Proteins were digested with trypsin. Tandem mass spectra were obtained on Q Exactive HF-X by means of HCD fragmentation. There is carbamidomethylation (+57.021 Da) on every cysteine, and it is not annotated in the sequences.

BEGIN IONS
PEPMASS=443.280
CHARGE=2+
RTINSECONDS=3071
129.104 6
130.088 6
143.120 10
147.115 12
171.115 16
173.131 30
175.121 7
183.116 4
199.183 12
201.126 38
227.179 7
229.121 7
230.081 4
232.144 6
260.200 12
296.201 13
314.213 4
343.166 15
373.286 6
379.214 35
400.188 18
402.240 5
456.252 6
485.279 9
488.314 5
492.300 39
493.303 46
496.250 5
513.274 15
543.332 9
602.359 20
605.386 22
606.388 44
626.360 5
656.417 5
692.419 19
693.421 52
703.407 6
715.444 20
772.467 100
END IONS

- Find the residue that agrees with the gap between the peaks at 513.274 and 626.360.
  The difference is 113.086, which corresponds to leucine or isoleucine (L/I), residue mass 113.084.

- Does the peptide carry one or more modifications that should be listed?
  No reportable modification.

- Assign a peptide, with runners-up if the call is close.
  IGINDIIK
How sure: 0.99

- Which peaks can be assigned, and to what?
  y1-H2O (129.104) | y1-NH3 (130.088) | a2 (143.120) | y1 (147.115) | b2 (171.115) | y2 (260.200) | IND internal (343.166) | y3 (373.286) | GIND internal (400.188) | INDI internal (456.252) | a5 (485.279) | y4 (488.314) | b5-NH3 (496.250) | b5 (513.274) | y5 (602.359) | b6 (626.360) | y6 (715.444) | y7 (772.467)

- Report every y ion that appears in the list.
  y1, y2, y3, y4, y5, y6 and y7.

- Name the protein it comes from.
  Cardiolipin synthase (clsA, A0A2X0S7H1, Brochothrix thermosphacta), residues 75 to 82 (not unique: other genes encoding it, 1).

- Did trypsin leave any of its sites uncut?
  None.